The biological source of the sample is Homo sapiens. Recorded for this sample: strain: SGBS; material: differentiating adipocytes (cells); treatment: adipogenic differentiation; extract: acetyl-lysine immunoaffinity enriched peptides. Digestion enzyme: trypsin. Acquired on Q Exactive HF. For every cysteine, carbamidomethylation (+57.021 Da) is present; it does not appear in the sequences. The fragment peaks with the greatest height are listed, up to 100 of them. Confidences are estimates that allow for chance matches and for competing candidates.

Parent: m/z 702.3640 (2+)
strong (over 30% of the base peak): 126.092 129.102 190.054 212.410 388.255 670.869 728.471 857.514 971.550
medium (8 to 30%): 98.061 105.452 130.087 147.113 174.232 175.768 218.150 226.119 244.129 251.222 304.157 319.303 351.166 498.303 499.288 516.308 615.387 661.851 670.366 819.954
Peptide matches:
- M[+15.9949]DK[+42.0106]NELVQK[+42.0106]AK, 65%
- [+42.0106]-M[+15.9949]DKNELVQK[+42.0106]AK, 35%
Protein: 14-3-3 protein zeta/delta (YWHAZ, P63104)
Protein positions: 1-11
Organism: Homo sapiens
Ions assigned, assuming the first: Imm-K(ac)-NH3 126.092, y1-H2O+ 129.102, y1-NH3+ 130.087, y1+ 147.113, y2+ 218.150, y3+ 388.255, y4-H2O+ 498.303, y4-NH3+ 499.288, y4+ 516.308, y5+ 615.387, precursor-CH4SO++ 670.366, precursor-CH4SO++ 13C 670.869, y6+ 728.471, y7+ 857.514, y8+ 971.550